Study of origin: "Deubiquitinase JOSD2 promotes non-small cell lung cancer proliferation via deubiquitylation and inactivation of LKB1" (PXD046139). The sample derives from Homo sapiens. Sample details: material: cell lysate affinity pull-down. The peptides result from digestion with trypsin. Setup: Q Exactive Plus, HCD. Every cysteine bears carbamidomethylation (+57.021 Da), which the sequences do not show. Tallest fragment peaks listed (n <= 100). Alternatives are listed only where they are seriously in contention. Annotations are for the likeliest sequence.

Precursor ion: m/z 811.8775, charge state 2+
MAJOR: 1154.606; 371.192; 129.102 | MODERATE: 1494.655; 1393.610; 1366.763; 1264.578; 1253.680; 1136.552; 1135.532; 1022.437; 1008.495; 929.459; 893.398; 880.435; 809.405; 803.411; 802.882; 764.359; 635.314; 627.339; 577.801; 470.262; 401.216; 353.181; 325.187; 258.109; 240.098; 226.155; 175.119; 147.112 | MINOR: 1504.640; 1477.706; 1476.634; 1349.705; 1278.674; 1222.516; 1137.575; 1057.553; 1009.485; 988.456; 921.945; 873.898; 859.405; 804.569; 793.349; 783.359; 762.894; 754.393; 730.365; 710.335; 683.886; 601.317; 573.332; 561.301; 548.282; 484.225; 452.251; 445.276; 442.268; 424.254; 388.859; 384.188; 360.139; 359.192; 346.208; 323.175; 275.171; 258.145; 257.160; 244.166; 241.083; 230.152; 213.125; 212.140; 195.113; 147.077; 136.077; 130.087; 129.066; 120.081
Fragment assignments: 175.12: y1, 401.22: y3, 548.28: y4, 635.31: y5, 764.36: y6, 893.40: y7, 1022.44: y8, 1135.53: y9, 1264.58: y10, 1393.61: y11, 1494.66: y12, 230.15: b2, 359.19: b3, 601.32: b5, 730.37: b6, 859.41: b7, 988.46: b8, 384.19: y3-NH3, 1476.63: y12-H2O, 212.14: b2-H2O, 213.13: b2-NH3, 802.88: parent-H2O^2+, 360.14: internal TEE, 120.08: immonium F
Top hit: KTEELEEESFPER (0.99)
Mods: none
Calculated mass: 1621.7471 Da
Mass error: -4.1 ppm
Protein: Thyroid hormone receptor-associated protein 3 (THRAP3, Q9Y2W1)
Position in protein: 486-498
Precursor neutral mass: 1621.740 Da
Stretches of unproven order: P11-E12